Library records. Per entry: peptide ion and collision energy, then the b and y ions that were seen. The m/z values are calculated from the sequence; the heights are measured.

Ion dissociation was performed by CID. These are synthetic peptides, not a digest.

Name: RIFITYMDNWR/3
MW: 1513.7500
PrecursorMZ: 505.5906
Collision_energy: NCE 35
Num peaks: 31
175.119 2 y1
181.103 1 y2++
209.134 1 b3++
238.124 1 y3++
270.192 1 b2
295.638 5 y4++
316.200 17 b5++
361.158 52 y5++
361.198 52 y2
397.732 17 b6++
417.261 6 b3
442.690 45 y6++
463.252 34 b7++
475.241 17 y3
493.213 19 y7++
520.765 9 b8++
530.345 27 b4
549.755 1 y8++
577.787 7 b9++
590.268 100 y4
623.290 1 y9++
631.393 51 b5
670.826 4 b10++
679.832 1 y10++
721.309 59 y5
794.456 68 b6
884.372 16 y6
925.496 3 b7
985.420 1 y7
1040.523 1 b8
1154.566 1 b9

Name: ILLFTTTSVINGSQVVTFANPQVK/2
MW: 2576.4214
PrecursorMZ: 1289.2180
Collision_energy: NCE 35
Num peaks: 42
374.240 1 y3
471.293 47 y4
487.328 1 b4
585.336 41 y5
588.376 1 b5
656.373 54 y6
659.362 2 y12++
687.872 1 y13++
689.423 2 b6
744.894 1 y14++
790.471 3 b7
801.436 1 y15++
803.441 33 y7
850.970 1 y16++
877.503 2 b8
894.486 1 y17++
904.489 100 y8
976.571 14 b9
995.534 1 y19++
1003.557 43 y9
1089.655 18 b10
1102.625 28 y10
1176.134 10 y22++
1203.698 9 b11
1230.684 15 y11
1232.676 9 y23++
1260.720 19 b12
1317.716 12 y12
1347.752 3 b13
1374.738 26 y13
1475.810 7 b14
1488.781 47 y14
1574.879 16 b15
1601.865 45 y15
1673.947 21 b16
1700.933 10 y16
1774.995 8 b17
1787.965 8 y17
1889.013 5 y18
1922.063 8 b18
1990.060 1 y19
1993.100 10 b19

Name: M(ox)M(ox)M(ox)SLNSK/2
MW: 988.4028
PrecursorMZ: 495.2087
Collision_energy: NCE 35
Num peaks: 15
147.113 2 y1
231.140 9 y4++
234.145 17 y2
295.078 14 b2
348.173 24 y6++
348.188 24 y3
421.691 32 y7++
461.272 17 y4
529.146 5 b4
548.304 44 y5
642.230 100 b5
695.339 44 y6
756.273 12 b6
842.375 7 y7
843.305 11 b7

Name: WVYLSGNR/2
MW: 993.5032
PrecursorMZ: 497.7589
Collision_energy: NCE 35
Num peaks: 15
175.119 1 y1
217.111 1 y4++
286.155 30 b2
289.162 1 y2
346.183 11 y3
355.185 1 y6++
433.215 18 y4
449.218 12 b3
546.299 17 y5
562.302 7 b4
649.334 5 b5
706.356 1 b6
709.363 100 y6
808.431 2 y7
820.399 1 b7

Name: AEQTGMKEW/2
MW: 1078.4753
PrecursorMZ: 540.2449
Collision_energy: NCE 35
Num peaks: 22
201.087 23 b2
205.097 36 y1
297.141 1 y4++
325.652 7 y5++
329.146 20 b3
334.140 9 y2
373.679 1 b7++
376.176 1 y6++
430.193 35 b4
438.200 9 b8++
440.205 59 y7++
462.235 51 y3
487.215 16 b5
504.726 6 y8++
593.275 25 y4
618.255 31 b6
650.297 74 y5
746.350 17 b7
751.344 73 y6
875.393 100 b8
879.403 28 y7
1008.445 1 y8

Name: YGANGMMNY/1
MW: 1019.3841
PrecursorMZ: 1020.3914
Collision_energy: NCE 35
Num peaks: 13
292.129 1 b3
296.124 1 y2
406.172 13 b4
427.165 4 y3
463.194 3 b5
558.205 5 y4
594.234 9 b6
615.227 23 y5
725.275 14 b7
729.269 24 y6
800.307 9 y7
839.317 100 b8
857.328 10 y8

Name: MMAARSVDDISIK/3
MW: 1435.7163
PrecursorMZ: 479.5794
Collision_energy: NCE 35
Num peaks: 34
147.113 1 y1
174.118 1 y3++
230.660 1 y4++
260.197 1 y2
263.088 13 b2
281.135 1 b5++
288.174 1 y5++
324.651 1 b6++
334.125 2 b3
345.687 1 y6++
347.229 1 y3
374.186 2 b7++
395.221 1 y7++
405.162 1 b4
431.699 1 b8++
460.313 12 y4
489.213 1 b9++
516.788 3 y9++
545.755 1 b10++
552.306 6 y10++
561.264 4 b5
575.340 3 y5
587.825 100 y11++
645.813 1 b12++
648.296 1 b6
653.345 88 y12++
690.367 6 y6
747.364 1 b7
789.435 1 y7
862.391 1 b8
876.467 1 y8
977.418 1 b9
1032.568 1 y9
1177.534 1 b11

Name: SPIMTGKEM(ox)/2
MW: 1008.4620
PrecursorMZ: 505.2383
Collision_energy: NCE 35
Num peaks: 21
166.053 6 y1
185.092 8 b2
291.134 1 y5++
295.096 4 y2
298.176 34 b3
356.654 1 y6++
358.194 3 b7++
413.196 10 y7++
422.715 3 b8++
423.191 14 y3
429.217 29 b4
461.722 26 y8++
480.212 52 y4
530.264 16 b5
581.260 100 y5
587.286 4 b6
712.300 85 y6
715.381 9 b7
825.384 23 y7
844.423 6 b8
922.437 1 y8

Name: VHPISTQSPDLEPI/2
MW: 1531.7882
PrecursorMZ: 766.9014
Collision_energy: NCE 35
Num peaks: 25
229.155 16 y2
237.135 1 b2
334.187 1 b3
358.197 2 y3
382.208 2 b7++
447.271 2 b4
474.251 1 b9++
531.764 1 b10++
534.303 3 b5
588.306 1 b11++
635.351 14 b6
652.828 27 b12++
683.361 10 y6
701.354 29 b13++
717.367 3 y13++
850.442 9 b8
898.452 1 y8
947.495 1 b9
999.499 1 y9
1062.521 3 b10
1086.531 3 y10
1175.605 12 b11
1199.615 1 y11
1296.668 1 y12
1304.648 100 b12

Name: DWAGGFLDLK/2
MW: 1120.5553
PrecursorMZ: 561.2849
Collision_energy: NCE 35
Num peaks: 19
260.197 4 y2
302.114 42 b2
318.192 1 y5++
373.151 16 b3
375.213 6 y7++
375.224 6 y3
410.732 1 y8++
430.172 7 b4
487.194 3 b5
488.308 6 y4
503.771 3 y9++
634.262 3 b6
635.376 5 y5
692.398 13 y6
747.346 5 b7
749.419 61 y7
820.456 100 y8
862.373 5 b8
975.457 4 b9

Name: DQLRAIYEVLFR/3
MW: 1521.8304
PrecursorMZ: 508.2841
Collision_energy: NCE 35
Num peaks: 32
175.119 3 y1
218.139 1 y3++
244.093 10 b2
257.143 1 b4++
267.674 5 y4++
292.661 7 b5++
322.187 56 y2
332.195 3 y5++
349.203 15 b6++
357.177 2 b3
413.727 39 y6++
430.735 24 b7++
435.271 68 y3
470.269 3 y7++
495.256 52 b8++
513.278 1 b4
534.340 44 y4
544.790 100 b9++
584.315 18 b5
601.332 34 b10++
640.380 46 y10++
663.382 32 y5
674.867 7 b11++
697.399 31 b6
704.409 1 y11++
826.446 28 y6
860.462 9 b7
939.530 1 y7
989.505 14 b8
1010.567 1 y8
1088.573 7 b9
1201.658 1 b10

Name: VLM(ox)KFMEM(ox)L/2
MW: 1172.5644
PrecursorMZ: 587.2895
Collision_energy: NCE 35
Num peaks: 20
213.160 15 b2
279.137 15 y2
318.183 1 b5++
360.195 18 b3
383.703 1 b6++
408.180 21 y3
448.224 4 b7++
481.213 23 y7++
488.290 9 b4
521.742 100 b8++
537.755 31 y8++
539.220 12 y4
635.359 10 b5
686.289 12 y5
766.399 41 b6
814.384 35 y6
895.442 31 b7
961.419 66 y7
1042.477 8 b8
1074.503 2 y8

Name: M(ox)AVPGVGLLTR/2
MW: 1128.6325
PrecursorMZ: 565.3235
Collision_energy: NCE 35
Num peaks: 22
175.119 1 y1
219.080 11 b2
276.167 1 y2
318.148 41 b3
358.227 1 y7++
389.251 1 y3
406.753 2 y8++
415.201 1 b4
456.287 4 y9++
472.222 1 b5
502.335 1 y4
559.356 4 y5
571.291 1 b6
628.312 1 b7
658.425 1 y6
715.446 1 y7
741.396 1 b8
812.499 100 y8
854.480 1 b9
911.567 3 y9
955.528 1 b10
982.604 1 y10